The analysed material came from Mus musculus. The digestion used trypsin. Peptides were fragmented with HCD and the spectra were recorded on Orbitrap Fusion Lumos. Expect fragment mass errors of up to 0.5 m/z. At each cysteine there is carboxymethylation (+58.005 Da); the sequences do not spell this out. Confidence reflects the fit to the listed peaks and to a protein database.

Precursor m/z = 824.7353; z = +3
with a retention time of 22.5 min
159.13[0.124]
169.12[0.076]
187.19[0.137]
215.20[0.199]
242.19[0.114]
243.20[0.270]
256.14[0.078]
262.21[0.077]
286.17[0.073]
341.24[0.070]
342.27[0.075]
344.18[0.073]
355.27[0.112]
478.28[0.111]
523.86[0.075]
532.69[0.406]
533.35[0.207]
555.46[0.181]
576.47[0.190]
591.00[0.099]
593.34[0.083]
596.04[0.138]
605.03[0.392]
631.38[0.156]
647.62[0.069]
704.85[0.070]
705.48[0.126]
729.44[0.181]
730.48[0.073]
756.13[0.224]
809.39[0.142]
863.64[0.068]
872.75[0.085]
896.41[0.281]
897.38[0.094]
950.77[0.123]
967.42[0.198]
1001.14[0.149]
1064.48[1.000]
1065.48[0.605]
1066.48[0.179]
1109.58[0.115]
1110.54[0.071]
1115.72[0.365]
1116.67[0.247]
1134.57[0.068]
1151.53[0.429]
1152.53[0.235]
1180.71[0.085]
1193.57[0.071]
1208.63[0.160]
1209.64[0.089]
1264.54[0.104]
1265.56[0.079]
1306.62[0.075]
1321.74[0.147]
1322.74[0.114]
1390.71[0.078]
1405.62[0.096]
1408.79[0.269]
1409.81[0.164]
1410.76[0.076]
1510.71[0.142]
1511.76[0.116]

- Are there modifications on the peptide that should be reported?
  No reportable modification.

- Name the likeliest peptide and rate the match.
  * LETTQRPGPEVLSPASSEDSESR - 0.99

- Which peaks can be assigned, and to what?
  1064.48 → y10
1065.48 → y10 iso1
1151.53 → y11
532.69 → y10^2
605.03 → b11^2
1115.72 → y21^2
896.41 → y8
243.20 → b2
1408.79 → b13
1152.53 → y11 iso1
215.20 → a2
967.42 → y9
576.47 → y11^2
729.44 → b6
555.46 → b10^2
1409.81 → b13 iso1
1208.63 → b11
1321.74 → b12
809.39 → y7
596.04 → b11-18^2
950.77 → y18^2
1109.58 → b10
1322.74 → b12 iso1
478.28 → y4
1264.54 → y12
897.38 → y8 iso1
1209.64 → b11 iso1
872.75 → y17^2
593.34 → y5
1265.56 → y12 iso1
1390.71 → b13-18
262.21 → y2
344.18 → b3
730.48 → b6 iso1
1110.54 → b10 iso1
704.85 → b13^2
863.64 → y17-18^2
1134.57 → y11-17

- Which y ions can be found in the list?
  y2, y4, y5, y7, y8, y9, y10, y11, y12, y17, y18 and y21.

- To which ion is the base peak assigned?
  That peak, m/z 1064.48, is y10: the last 10 residues (PASSEDSESR), charge 1+.

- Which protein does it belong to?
  Kinesin-like protein KIF1A (Kif1a, P33173), residues 1406 to 1428.